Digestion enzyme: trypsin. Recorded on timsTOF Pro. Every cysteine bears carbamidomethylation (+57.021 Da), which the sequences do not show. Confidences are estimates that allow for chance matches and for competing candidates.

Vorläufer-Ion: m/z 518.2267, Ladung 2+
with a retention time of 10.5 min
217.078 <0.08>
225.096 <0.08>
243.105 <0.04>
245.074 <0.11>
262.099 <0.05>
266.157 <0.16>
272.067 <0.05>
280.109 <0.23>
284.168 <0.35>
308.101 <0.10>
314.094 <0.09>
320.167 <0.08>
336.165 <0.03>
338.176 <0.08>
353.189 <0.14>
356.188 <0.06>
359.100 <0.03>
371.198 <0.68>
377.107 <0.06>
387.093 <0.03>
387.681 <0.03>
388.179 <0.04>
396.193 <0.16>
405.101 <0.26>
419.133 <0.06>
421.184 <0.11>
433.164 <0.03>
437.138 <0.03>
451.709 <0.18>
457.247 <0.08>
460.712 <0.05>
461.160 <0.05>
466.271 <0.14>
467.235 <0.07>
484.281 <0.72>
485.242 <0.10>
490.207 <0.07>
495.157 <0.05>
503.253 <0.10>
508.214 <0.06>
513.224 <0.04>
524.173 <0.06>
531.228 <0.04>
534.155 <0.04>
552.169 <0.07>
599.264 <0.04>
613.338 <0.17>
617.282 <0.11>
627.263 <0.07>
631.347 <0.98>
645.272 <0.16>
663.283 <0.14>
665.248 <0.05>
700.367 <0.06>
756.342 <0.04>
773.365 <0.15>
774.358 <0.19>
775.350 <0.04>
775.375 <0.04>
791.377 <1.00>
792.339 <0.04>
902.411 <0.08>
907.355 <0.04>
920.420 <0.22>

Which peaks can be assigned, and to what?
{"a2+": 217.078, "int SH": 225.096, "b2+": 245.074, "y2-H2O+": 266.157, "int CF-CO": 280.109, "y2+": 284.168, "int CF": 308.101, "int LSH-H2O": 320.167, "int LSH": 338.176, "y3-H2O+": 353.189, "y3+": 371.198, "a3+": 377.107, "b3-H2O+": 387.093, "y6-NH3++": 387.681, "y6++": 396.193, "b3+": 405.101, "int CFL": 421.184, "y7-H2O++": 451.709, "y7++": 460.712, "y4-H2O+": 466.271, "y4+": 484.281, "int FLSH": 485.242, "int CFLS": 508.214, "a4+": 524.173, "b4-H2O+": 534.155, "b4+": 552.169, "y5-H2O+": 613.338, "y5+": 631.347, "b5+": 665.248, "y6-H2O+": 773.365, "y6-NH3+": 774.358, "y6+": 791.377, "y7-H2O+": 902.411, "y7+": 920.420}

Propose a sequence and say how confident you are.
N(+0.98)ECFLSHK
ID confidence: near certain, 99%